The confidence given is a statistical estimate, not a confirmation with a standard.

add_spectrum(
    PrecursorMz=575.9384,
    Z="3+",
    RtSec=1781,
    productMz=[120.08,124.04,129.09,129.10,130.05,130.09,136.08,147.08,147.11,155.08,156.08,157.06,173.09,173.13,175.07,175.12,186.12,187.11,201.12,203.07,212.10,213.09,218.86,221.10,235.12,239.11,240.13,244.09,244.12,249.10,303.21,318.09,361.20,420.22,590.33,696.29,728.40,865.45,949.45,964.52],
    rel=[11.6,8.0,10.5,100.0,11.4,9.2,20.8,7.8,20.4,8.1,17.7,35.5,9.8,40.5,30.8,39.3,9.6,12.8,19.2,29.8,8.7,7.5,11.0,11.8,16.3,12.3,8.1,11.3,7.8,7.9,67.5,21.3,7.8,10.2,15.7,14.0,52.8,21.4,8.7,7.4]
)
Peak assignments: 175.12 (y1), 303.21 (y2), 728.40 (y6), 865.45 (y7), 964.52 (y8), 203.07 (b2), 318.09 (b3), 175.07 (a2)
Proposed sequence: SDDSDIEVHPNVDKR (prob. 99%)
Mods: none
Molecular formula: C70H112N22O29
Error: -1.8 ppm
Backbone bonds with an ion: 7 of 14
Cleavage: one end was not made by the enzyme
Stretches of unproven order: S1-D2, S4-E7, P10-D13

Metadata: Conditions of this sample: material: conidial surface peptides (trypsin shaving); medium: potato dextrose agar. Proteins were cut into peptides with trypsin. Which instrument? Q Exactive HF.